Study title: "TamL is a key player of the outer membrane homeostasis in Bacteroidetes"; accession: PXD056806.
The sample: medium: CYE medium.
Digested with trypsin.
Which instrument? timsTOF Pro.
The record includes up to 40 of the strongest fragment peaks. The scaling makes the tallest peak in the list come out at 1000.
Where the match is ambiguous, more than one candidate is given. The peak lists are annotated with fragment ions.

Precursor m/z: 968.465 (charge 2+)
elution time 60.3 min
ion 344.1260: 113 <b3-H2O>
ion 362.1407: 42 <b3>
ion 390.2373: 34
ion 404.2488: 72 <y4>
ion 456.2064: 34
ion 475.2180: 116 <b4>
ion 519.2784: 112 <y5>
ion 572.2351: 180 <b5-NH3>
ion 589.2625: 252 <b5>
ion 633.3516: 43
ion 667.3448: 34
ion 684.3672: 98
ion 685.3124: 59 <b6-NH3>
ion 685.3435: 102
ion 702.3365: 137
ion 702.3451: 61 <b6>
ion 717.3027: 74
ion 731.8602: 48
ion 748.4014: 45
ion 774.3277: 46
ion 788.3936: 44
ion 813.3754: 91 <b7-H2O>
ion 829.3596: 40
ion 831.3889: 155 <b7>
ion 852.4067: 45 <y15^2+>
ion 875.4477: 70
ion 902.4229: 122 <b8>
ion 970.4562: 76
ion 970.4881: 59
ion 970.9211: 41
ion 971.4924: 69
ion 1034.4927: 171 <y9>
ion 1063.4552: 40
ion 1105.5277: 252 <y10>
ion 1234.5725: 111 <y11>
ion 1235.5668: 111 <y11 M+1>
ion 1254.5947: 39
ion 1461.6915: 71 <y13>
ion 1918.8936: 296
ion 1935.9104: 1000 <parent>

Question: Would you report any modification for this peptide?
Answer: Yes - carbamidomethylation on C9.

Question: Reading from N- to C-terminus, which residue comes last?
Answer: Lysine (K).

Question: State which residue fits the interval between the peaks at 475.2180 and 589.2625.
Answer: The step is 114.0445; asparagine (N) has residue mass 114.0429 and matches it.

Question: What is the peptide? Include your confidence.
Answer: MTEINLEAC[+57.0215]QNIDSAVK
Match confidence: high, 99%

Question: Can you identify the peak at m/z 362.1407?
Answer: m/z 362.1407: b3, the first 3 residues (MTE), charge 1+.

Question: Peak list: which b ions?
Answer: b3, b4, b5, b6, b7 and b8.

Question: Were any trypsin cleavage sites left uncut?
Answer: It has none.

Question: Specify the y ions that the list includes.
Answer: y4, y5, y9, y10, y11, y13 and y15.